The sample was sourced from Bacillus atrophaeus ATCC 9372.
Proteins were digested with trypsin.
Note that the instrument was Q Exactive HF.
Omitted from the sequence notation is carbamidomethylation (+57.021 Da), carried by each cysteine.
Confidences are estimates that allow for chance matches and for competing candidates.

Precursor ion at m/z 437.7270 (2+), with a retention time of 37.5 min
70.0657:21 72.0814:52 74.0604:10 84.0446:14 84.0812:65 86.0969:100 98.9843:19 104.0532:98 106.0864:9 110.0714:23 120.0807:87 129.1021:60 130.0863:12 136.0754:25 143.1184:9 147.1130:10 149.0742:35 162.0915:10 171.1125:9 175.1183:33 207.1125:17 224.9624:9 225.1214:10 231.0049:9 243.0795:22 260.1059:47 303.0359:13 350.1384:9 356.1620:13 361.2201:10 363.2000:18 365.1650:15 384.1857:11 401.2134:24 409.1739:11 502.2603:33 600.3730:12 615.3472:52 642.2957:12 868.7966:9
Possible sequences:
1. MQITPER: 99%
Mods: none
Formula: C36H63N11O12S
Mass error: +1.8 ppm
Backbone bonds with an ion: 4 of 6
Protein: Pyrrolidone-carboxylate peptidase (pcp, A0ABM5M421)
Order not shown by the fragments: M1-Q2, P5-E6
Peak assignments:
70.0657 21 imm(P)
72.0814 52 ?
74.0604 10 imm(T)
84.0446 14 imm(E-18)
84.0812 65 ?
86.0969 100 imm(L/I)
98.9843 19 ?
104.0532 98 imm(M)
106.0864 9 ?
110.0714 23 ?
120.0807 87 ?
129.1021 60 ?
130.0863 12 ?
136.0754 25 ?
143.1184 9 ?
147.1130 10 ?
149.0742 35 ?
162.0915 10 ?
171.1125 9 ?
175.1183 33 y1
207.1125 17 ?
224.9624 9 ?
225.1214 10 ?
231.0049 9 ?
243.0795 22 b2-17
260.1059 47 b2
303.0359 13 ?
350.1384 9 ?
356.1620 13 b3-17
361.2201 10 ?
363.2000 18 y6-18^2
365.1650 15 ?
384.1857 11 y3-17
401.2134 24 y3
409.1739 11 ?
502.2603 33 y4
600.3730 12 ?
615.3472 52 y5
642.2957 12 ?
868.7966 9 ?